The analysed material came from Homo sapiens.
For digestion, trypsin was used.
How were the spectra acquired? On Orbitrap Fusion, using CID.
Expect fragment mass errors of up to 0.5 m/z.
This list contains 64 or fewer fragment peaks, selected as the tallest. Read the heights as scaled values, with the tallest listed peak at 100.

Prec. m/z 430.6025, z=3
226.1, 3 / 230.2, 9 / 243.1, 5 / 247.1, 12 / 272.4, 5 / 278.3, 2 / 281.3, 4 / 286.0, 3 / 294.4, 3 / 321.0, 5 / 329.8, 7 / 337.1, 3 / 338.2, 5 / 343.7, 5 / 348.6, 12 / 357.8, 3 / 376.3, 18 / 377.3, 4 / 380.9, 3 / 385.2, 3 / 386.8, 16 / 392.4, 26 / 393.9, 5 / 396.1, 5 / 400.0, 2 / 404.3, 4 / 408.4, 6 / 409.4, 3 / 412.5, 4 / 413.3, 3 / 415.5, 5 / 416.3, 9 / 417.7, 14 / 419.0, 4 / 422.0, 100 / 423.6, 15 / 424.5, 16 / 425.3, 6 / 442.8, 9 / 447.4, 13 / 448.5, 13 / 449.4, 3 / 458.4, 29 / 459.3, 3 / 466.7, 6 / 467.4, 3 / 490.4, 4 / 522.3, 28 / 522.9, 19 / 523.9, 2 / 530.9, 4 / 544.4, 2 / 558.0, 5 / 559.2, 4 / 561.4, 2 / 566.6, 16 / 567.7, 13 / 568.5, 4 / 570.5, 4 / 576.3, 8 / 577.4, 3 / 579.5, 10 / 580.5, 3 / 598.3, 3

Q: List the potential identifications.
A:
#1 (tmt)-RGATVEAK(tmt) (firm, 98%)

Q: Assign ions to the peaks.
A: {"376.3": "y1", "377.3": "y1 13C", "422.0": "b6++", "424.5": "y6++", "447.4": "y2", "576.3": "y3", "577.4": "y3 13C"}

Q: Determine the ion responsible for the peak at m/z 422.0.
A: Peak at m/z 422.0, assigned b6++: the first 6 residues (RGATVE), charge 2+.

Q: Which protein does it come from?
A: Mediator of DNA damage checkpoint protein 1 (MDC1, Q14676), residues 239 to 246.